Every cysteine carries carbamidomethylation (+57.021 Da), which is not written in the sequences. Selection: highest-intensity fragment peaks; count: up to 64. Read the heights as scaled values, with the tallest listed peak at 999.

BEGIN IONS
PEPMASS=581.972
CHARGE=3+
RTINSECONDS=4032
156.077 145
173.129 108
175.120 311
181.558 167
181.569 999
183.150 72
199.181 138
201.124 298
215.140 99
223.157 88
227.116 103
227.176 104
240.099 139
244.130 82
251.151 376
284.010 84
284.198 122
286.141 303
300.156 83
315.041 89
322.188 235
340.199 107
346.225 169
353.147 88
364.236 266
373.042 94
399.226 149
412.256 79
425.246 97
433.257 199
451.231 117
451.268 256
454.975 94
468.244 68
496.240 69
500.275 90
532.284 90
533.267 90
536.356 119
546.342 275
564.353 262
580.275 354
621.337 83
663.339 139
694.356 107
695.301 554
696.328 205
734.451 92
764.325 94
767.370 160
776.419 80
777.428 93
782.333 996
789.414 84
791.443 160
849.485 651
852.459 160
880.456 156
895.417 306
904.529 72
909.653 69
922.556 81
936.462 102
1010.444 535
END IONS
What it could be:
  HLISIK(ac)DLSDEEFR, 0.99
Modified residues: acetylation on K6 | Calculated monoisotopic mass: 1742.8839 Da | Backbone bonds with an ion: 12 of 13 | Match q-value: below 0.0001 | Source protein: Ornithine carbamoyltransferase (ARG3, P05150) | Position in protein: 13-26 | Taxon: Saccharomyces cerevisiae | Precursor neutral mass: 1742.894 Da | Order not fixed by the main ion series: H1-L2
Ions assigned: 173.129: IS-CO internal, 175.120: y1, 199.181: LI-CO internal, 201.124: IS internal, 223.157: a2, 227.176: LI internal, 251.151: b2, 284.198: IK(ac) internal, 286.141: K(ac)D internal, 322.188: y2, 346.225: b3-H2O, 364.236: b3, 399.226: IK(ac)D internal, 425.246: b7²⁺, 433.257: b4-H2O, 451.231: y3, 451.268: b4, 536.356: a5, 546.342: b5-H2O, 564.353: b5, 580.275: y4, 695.301: y5, 734.451: b6, 764.325: y6-H2O, 782.333: y6, 849.485: b7, 895.417: y7, 1010.444: y8

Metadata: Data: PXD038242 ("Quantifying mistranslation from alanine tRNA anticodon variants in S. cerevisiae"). The sample comes from Saccharomyces cerevisiae. Sample conditions: material: cells; medium: medium lacking leucine and uracil. The enzyme used for digestion was trypsin. Instrument: Orbitrap Eclipse, HCD.